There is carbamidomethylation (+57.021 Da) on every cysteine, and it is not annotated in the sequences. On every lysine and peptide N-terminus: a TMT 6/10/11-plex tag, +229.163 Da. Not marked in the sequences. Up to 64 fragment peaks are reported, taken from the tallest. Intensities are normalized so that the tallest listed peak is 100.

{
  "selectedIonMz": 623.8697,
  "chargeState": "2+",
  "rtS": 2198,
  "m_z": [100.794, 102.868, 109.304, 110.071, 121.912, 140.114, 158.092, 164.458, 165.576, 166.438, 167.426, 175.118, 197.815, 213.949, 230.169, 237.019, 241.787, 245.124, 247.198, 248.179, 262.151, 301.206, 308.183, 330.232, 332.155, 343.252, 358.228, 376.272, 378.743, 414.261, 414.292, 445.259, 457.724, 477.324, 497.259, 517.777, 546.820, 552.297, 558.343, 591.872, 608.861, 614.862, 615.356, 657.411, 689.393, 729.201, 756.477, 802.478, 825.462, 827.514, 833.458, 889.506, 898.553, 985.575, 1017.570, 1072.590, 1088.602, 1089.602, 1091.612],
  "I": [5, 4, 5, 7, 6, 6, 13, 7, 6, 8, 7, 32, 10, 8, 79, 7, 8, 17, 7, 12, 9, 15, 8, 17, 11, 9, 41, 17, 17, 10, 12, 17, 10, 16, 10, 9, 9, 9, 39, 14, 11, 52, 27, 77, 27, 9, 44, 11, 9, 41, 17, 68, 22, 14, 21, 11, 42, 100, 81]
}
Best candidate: QSLVVAASSR
Conf.: 0.99
Modifications: only the fixed ones
Chemical formula: C50[13C]4H96N15[15N]O17
Monoisotopic mass: 1245.7244 Da
Intensity explained: 53%
Cleavages seen: 9 of 9
Protein match: FERM, ARHGEF and pleckstrin domain-containing protein 1 (FARP1, A0ABI7YJ78)
Position in protein: 830-839
Order not shown by the fragments: none
Marked peaks:
y1-NH3+ 158.092
y1+ 175.118
cleaved tag 230.169
y2-NH3+ 245.124
y2+ 262.151
a1+ 330.232
y3-NH3+ 332.155
b1+ 358.228
b2+ 445.259
b3+ 558.343
prec-H2O++ 614.862
prec-NH3++ 615.356
b4+ 657.411
y7+ 689.393
b5+ 756.477
y8+ 802.478
b6+ 827.514
y9+ 889.506
b7+ 898.553
b8+ 985.575

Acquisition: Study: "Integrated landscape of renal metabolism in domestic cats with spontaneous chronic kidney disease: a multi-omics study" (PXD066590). Sampled organism(s): Felis catus. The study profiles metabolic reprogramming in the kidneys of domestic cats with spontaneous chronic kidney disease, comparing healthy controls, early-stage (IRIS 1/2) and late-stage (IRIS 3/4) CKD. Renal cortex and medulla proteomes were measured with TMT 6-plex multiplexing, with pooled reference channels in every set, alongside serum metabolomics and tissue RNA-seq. The sample: material: kidney cortex. Digestion of the proteins employed trypsin. The mass spectrometer used for acquisition was Orbitrap Fusion Lumos.